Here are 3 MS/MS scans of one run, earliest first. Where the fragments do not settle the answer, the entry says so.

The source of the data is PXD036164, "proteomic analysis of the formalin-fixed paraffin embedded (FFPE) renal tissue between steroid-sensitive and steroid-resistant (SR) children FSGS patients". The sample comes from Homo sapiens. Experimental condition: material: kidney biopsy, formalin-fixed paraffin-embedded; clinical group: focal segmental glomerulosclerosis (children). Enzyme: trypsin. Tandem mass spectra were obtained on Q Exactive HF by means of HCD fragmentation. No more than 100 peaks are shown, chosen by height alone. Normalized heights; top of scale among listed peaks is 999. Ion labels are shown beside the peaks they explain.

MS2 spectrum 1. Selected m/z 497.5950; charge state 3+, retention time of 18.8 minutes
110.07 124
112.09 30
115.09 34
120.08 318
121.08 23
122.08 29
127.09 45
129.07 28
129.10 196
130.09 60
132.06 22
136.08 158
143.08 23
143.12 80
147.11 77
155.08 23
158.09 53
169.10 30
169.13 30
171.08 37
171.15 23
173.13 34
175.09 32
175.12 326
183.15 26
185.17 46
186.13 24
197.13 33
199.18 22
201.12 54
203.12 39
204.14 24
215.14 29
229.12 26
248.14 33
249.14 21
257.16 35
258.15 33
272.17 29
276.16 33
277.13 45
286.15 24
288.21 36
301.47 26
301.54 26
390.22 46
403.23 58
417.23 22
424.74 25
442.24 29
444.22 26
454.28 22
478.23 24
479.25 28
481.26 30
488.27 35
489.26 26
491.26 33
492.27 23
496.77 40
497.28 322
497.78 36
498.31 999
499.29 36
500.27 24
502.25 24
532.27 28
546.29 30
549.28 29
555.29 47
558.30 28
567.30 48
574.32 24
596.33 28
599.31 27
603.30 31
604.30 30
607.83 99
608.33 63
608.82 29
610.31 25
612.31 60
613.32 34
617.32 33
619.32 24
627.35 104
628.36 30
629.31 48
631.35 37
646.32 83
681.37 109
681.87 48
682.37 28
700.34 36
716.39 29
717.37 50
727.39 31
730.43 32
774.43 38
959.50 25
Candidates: unassigned
Neutral mass: 1489.763 Da

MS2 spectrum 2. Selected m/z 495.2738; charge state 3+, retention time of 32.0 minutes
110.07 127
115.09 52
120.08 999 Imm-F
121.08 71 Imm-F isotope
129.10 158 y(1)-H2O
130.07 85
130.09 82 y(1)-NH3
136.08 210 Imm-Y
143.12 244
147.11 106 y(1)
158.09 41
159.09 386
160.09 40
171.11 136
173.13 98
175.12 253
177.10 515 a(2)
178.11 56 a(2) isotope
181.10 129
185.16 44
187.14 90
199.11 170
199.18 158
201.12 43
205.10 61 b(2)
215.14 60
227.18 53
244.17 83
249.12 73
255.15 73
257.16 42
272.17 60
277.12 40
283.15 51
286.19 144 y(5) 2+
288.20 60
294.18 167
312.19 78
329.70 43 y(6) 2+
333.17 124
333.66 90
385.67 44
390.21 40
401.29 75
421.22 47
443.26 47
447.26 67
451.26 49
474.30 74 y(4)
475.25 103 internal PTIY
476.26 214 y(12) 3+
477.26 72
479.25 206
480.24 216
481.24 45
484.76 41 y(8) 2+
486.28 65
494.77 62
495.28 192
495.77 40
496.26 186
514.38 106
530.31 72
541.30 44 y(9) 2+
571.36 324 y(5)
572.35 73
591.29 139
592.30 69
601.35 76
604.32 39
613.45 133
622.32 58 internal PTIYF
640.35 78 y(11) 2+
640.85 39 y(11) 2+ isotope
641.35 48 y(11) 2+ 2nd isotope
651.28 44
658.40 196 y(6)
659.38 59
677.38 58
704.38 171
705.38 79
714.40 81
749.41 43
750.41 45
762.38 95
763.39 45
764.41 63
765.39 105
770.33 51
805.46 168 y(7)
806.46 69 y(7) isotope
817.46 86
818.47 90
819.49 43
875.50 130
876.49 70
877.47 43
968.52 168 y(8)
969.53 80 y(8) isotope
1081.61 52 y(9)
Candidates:
1) GFPTIYFSPANK(me)K 85%
2) none of these 15%
Formula: C72H106N16O18; Neutral mass: 1482.800 Da

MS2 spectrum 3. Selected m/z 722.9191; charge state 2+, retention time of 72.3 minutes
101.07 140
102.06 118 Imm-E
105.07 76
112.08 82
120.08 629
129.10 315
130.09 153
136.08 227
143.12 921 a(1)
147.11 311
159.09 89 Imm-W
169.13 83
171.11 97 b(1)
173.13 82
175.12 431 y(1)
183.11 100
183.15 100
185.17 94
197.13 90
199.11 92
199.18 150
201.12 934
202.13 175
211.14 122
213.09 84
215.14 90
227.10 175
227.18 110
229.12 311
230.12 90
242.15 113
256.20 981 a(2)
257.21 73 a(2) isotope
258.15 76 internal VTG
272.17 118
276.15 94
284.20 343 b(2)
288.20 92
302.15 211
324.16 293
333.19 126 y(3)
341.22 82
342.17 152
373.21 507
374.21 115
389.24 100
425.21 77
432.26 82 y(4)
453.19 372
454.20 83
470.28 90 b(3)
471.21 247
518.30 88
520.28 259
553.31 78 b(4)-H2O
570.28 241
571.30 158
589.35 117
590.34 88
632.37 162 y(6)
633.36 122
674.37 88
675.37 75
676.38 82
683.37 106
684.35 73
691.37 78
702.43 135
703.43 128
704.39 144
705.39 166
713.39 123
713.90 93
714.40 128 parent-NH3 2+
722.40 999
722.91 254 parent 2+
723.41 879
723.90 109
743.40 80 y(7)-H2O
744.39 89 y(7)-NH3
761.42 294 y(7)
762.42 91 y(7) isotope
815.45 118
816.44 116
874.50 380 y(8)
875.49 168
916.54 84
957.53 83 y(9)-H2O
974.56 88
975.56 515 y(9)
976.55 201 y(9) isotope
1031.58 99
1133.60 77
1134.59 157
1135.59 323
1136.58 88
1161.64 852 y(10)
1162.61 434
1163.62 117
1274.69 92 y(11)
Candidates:
1) (cam)-LLWTLESLVTGR 85%
2) none of these 15%
Formula: C66H109N17O19; Neutral mass: 1443.824 Da